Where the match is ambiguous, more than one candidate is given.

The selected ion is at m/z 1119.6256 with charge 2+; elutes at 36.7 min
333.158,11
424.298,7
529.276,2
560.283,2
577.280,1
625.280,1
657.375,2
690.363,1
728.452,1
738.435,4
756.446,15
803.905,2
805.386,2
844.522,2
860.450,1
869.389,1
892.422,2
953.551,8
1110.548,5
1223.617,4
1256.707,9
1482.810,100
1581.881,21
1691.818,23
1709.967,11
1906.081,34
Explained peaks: 333.158 b2, 529.276 b4, 657.375 b5, 728.452 a6, 738.435 b6-H2O, 756.446 b6, 803.905 b14-H2O(2+), 844.522 y7, 860.450 b15-H2O(2+), 953.551 y17(2+), 1256.707 y11, 1482.810 y13, 1581.881 y14, 1709.967 y15, 1906.081 y17
Possible identities:
1. [Carbamidomethyl]-FQPVKVPEPTVDETIQILK: unlikely
Measured neutral mass: 2237.237 Da

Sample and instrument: The sample was obtained from Arabidopsis thaliana. Experimental condition: material: rosette leaf, StrepTactin affinity eluate. Digested with trypsin. Data acquired on Q Exactive.